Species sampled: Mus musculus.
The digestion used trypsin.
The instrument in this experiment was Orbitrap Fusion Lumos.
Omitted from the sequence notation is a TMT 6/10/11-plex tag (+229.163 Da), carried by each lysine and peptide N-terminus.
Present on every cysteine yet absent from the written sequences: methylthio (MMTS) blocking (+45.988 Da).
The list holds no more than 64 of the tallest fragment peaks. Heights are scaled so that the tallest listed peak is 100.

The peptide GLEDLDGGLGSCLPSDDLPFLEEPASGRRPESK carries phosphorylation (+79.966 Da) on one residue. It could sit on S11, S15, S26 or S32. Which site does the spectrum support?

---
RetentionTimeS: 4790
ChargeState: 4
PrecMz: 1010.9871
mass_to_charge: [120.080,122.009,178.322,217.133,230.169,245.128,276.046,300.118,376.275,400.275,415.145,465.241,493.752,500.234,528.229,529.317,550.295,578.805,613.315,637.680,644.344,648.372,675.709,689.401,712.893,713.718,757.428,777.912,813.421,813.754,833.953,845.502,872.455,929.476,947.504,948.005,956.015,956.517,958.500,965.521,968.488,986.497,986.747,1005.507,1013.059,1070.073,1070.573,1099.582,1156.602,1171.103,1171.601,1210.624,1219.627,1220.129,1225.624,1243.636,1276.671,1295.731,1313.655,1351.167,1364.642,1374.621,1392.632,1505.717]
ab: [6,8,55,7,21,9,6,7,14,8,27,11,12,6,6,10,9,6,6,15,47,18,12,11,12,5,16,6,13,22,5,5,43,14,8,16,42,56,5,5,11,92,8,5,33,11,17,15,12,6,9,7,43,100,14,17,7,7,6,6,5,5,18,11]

y(4) at 689.401 and y(5) at 845.502 can be matched with the modification on S26, but not with it on S32. When tested against y(10)+++ at 465.241 and y(8)++ at 613.315, the placement at S26 holds and the placement at S15 does not. There is a fit between y(10)+++ at 465.241, b(11) at 1243.636 and b(12) at 1392.632 and S26, and none between y(10)+++ at 465.241, b(11) at 1243.636 and b(12) at 1392.632 and S11. The site turns out to be S26: GLEDLDGGLGSCLPSDDLPFLEEPAS[+79.9663]GRRPESK.

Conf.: 0.95
Interpreted peaks:
- 120.08: imm F
- 217.13: int. PF-CO
- 230.17: whole tag
- 245.13: int. PF
- 300.12: int. PSD
- 376.28: y(1)
- 400.28: b(2)
- 415.15: int. PSDD
- 465.24: y(10)+++
- 528.23: int. PSDDL
- 529.32: b(3)
- 613.32: y(8)++
- 644.34: b(4)
- 648.37: y(10)-H3PO4++
- 689.40: y(4)
- 712.89: y(11)-H3PO4++
- 757.43: b(5)
- 833.95: y(13)-H3PO4++
- 845.50: y(5)
- 872.46: b(6)
- 929.48: b(7)
- 956.02: y(15)-H3PO4++
- 956.52: y(15)-H3PO4++ iso1
- 958.50: a(8)
- 968.49: b(8)-H2O
- 986.50: b(8)
- 1070.07: y(17)-H3PO4++
- 1070.57: y(17)-H3PO4++ iso1
- 1099.58: b(9)
- 1156.60: b(10)
- 1171.10: y(19)-H3PO4++
- 1171.60: y(19)-H3PO4++ iso1
- 1219.63: y(20)-H3PO4++
- 1220.13: y(20)-H3PO4++ iso1
- 1225.62: y(8)
- 1243.64: b(11)
- 1295.73: y(10)-H3PO4
- 1364.64: a(12)
- 1374.62: b(12)-H2O
- 1392.63: b(12)
- 1505.72: b(13)